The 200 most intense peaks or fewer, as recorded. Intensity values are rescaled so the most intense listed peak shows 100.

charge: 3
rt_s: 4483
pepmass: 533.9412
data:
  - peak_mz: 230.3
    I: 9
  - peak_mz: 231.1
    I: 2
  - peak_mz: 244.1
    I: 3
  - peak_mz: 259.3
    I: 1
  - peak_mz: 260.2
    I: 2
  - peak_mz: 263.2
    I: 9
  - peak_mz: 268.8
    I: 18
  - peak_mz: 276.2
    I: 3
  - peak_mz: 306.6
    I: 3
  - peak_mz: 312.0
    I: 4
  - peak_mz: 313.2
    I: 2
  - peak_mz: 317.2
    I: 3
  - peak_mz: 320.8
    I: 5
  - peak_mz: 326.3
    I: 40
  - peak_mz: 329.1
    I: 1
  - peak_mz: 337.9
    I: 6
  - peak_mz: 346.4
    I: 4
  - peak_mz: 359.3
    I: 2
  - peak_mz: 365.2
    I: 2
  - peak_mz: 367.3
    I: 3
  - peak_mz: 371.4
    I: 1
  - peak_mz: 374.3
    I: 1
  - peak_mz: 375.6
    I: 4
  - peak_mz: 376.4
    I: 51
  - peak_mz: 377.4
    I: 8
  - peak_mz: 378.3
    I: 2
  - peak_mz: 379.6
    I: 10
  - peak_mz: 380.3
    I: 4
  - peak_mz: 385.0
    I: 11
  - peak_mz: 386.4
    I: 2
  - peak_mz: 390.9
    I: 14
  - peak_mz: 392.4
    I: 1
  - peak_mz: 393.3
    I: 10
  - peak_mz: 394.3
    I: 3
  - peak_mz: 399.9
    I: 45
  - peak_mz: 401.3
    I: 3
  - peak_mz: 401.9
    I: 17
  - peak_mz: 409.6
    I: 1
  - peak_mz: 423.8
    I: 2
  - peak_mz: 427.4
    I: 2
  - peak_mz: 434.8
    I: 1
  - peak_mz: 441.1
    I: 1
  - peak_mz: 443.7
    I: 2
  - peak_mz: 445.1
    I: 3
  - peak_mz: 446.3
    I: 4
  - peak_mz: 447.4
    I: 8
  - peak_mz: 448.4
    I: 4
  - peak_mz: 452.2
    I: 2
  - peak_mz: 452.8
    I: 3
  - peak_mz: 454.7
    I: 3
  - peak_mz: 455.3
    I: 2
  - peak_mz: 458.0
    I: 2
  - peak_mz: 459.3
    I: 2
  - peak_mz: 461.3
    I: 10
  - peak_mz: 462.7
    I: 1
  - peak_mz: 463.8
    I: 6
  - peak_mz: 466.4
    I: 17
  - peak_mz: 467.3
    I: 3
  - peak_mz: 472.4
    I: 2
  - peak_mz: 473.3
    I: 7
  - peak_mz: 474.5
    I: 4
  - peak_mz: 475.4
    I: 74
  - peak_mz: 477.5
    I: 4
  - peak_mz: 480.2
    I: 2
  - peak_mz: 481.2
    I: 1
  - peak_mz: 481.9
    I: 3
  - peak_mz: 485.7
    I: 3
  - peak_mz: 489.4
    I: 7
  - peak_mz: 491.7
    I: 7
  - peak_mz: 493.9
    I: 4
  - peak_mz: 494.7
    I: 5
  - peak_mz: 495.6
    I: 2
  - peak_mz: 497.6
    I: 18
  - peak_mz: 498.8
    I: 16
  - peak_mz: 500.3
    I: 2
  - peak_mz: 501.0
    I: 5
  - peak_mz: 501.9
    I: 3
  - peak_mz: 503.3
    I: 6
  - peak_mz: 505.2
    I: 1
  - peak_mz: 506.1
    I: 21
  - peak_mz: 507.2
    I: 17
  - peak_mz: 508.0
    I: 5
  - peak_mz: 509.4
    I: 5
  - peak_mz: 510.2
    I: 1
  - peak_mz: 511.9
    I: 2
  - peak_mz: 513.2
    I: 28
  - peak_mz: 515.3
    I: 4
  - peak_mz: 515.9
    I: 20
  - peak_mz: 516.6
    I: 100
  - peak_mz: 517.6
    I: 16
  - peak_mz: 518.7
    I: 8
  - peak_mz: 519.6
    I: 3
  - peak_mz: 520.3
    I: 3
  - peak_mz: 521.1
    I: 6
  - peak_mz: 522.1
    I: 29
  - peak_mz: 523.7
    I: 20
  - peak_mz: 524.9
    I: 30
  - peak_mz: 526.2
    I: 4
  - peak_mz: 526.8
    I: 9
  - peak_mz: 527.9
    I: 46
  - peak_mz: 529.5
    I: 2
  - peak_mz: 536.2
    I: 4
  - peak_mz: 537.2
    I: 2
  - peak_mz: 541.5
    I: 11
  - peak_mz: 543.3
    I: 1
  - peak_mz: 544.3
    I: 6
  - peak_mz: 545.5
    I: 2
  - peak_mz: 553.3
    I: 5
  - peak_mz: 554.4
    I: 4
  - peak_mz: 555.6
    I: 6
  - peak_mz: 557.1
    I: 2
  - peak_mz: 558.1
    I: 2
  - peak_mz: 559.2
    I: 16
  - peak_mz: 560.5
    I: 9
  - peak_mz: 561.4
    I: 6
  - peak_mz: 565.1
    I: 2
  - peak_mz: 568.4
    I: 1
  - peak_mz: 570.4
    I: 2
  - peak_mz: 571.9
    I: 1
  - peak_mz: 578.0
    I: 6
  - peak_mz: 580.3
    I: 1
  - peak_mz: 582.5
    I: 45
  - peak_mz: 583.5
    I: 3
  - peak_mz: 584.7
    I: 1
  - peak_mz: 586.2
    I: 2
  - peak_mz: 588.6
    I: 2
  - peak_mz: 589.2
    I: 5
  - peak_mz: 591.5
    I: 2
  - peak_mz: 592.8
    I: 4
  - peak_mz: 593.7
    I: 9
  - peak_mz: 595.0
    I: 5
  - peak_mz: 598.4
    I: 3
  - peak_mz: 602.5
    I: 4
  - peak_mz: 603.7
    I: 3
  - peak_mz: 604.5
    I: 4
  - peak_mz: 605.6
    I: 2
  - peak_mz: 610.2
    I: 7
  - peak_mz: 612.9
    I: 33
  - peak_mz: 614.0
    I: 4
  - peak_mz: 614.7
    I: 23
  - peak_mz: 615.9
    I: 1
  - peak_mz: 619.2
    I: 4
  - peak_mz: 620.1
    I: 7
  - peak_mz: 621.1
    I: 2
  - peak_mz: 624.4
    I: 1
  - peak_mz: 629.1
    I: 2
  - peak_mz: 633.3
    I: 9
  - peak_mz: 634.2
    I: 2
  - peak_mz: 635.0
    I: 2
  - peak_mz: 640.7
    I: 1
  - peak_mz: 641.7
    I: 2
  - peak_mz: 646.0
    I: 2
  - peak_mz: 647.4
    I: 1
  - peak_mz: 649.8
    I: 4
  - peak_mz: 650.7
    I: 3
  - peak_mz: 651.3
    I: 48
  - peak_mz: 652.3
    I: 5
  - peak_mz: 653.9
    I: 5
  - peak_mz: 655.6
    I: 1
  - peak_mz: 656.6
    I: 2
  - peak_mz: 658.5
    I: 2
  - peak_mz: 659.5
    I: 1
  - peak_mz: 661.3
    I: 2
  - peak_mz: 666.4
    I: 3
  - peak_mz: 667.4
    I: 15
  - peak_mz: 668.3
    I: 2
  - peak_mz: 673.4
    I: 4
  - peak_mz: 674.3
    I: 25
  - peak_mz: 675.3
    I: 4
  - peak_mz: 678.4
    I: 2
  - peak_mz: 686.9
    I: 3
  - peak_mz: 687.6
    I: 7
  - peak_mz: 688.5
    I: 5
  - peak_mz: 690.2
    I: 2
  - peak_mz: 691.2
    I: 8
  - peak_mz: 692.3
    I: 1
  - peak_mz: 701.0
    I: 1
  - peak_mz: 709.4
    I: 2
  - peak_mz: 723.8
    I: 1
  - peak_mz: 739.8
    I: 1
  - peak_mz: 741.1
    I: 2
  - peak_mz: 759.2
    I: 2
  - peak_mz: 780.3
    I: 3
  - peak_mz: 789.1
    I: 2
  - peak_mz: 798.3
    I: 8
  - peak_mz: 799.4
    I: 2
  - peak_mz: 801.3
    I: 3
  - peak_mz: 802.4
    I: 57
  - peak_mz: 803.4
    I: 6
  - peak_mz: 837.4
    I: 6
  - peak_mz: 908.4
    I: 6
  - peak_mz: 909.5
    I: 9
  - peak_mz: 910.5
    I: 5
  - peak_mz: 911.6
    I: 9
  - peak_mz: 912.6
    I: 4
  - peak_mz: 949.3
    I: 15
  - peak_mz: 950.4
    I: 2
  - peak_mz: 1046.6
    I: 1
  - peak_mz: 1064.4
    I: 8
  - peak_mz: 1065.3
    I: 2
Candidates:
#1 [TMT6plex]-ESLDQFDC[Carbamidomethyl]K[TMT6plex] (confidence 0.99)
Modified residues: a TMT 6/10/11-plex tag on the N-terminus, carbamidomethylation on C8 and a TMT 6/10/11-plex tag on K9
Calculated mass: 1598.8016 Da
Intensity explained: 38%
Protein: Exportin-5 (Xpo5, Q924C1)
Residues: 1124-1132
Taxon: Mus musculus
Measured neutral mass: 1598.802 Da
Order not fixed by the main ion series: E1-L3
Peak annotations:
| m/z | ion |
|---|---|
| 376.4 | y1 |
| 536.2 | y2 |
| 268.8 | y2 2+ |
| 651.3 | y3 |
| 326.3 | y3 2+ |
| 798.3 | y4 |
| 399.9 | y4 2+ |
| 559.2 | b3 |
| 674.3 | b4 |
| 802.4 | b5 |
| 401.9 | b5 2+ |
| 949.3 | b6 |
| 475.4 | b6 2+ |
| 1064.4 | b7 |
| 612.9 | b8 2+ |
| 633.3 | y3-H2O |
| 466.4 | b6-H2O 2+ |
| 523.7 | b7-H2O 2+ |
| 527.9 | parent-H2O 3+ |
| 377.4 | y1 M+1 |
| 634.2 | y3-H2O M+1 |
| 652.3 | y3 M+1 |
| 675.3 | b4 M+1 |
| 799.4 | y4 M+1 |
| 803.4 | b5 M+1 |
| 950.4 | b6 M+1 |
| 1065.3 | b7 M+1 |

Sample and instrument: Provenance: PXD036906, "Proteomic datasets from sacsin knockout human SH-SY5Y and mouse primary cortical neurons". Source species: Mus musculus. Enzyme used for proteolysis: trypsin. Fragmentation = CID. Fragment m/z values are accurate only to about 0.5.